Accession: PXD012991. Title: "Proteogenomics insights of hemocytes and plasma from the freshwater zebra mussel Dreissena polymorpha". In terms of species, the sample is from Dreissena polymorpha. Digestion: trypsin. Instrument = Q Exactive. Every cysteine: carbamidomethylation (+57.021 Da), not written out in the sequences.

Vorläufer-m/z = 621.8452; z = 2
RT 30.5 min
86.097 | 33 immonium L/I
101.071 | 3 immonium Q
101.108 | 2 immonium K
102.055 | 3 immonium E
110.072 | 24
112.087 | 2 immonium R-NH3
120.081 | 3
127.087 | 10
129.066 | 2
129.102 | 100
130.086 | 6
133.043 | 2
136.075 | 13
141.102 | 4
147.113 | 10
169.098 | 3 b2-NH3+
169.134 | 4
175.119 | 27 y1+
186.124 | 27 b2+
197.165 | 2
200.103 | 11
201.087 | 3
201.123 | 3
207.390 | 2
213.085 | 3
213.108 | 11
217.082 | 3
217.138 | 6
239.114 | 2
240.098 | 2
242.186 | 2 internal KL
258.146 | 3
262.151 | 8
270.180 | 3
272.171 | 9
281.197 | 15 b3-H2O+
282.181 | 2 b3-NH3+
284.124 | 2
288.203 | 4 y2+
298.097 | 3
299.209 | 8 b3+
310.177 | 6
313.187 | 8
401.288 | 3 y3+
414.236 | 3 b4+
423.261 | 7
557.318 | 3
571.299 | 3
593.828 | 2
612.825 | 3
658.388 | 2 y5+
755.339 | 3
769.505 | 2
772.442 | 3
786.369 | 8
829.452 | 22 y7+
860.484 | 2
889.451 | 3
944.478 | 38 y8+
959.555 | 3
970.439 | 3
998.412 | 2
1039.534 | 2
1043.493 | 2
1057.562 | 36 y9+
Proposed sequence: GKLDGNQELIR 0.99
Modifications: none
Precursor mass error: +2.5 ppm
Explained intensity: 43%
Cleavages seen: 7 of 10
From protein: Isocitrate dehydrogenase [NADP] (DPMN_020982, A0A9D4NM55)